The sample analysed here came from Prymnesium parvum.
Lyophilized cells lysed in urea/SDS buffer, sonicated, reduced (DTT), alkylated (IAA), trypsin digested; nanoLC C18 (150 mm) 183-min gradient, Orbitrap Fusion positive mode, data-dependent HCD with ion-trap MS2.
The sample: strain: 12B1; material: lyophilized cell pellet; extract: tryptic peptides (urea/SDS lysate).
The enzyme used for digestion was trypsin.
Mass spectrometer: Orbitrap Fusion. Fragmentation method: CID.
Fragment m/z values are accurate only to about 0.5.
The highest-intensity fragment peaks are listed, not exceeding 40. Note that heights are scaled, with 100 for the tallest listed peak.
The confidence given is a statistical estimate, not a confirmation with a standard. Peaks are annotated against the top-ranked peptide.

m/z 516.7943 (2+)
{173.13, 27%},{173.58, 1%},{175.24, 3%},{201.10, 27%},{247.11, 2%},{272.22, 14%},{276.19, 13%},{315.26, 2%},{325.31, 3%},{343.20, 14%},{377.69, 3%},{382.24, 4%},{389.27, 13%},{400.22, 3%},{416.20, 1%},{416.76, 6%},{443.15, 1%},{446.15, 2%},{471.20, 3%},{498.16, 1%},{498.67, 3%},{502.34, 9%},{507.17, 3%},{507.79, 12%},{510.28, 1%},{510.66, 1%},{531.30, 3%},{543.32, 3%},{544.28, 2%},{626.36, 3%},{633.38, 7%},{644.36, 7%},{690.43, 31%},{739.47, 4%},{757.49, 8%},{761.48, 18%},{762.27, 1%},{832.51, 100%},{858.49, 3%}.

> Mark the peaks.
a2 (173.13), y1 (175.24), b2 (201.10), b3 (272.22), y2 (276.19), a4 (315.26), b4-H2O (325.31), b4 (343.20), b5-H2O (382.24), y3 (389.27), b5 (400.22), y8(2+) (416.76), y4 (502.34), precursor-H2O(2+) (507.79), b6 (531.30), b7-H2O (626.36), y5 (633.38), b7 (644.36), y6 (690.43), b8-H2O (739.47), b8 (757.49), y7 (761.48), y8 (832.51), b9 (858.49)

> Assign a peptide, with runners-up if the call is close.
TVAAGMLLTR 99%

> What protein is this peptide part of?
Cytosol aminopeptidase domain-containing protein (AB1Y20_015781, A0AB34K1E9), residues 809 to 818.

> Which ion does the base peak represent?
The signal at m/z 832.51 corresponds to y8, namely the last 8 residues (AAGMLLTR), charge 1+.

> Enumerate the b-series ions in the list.
b2, b3, b4, b5, b6, b7, b8 and b9.

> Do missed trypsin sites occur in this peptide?
None present.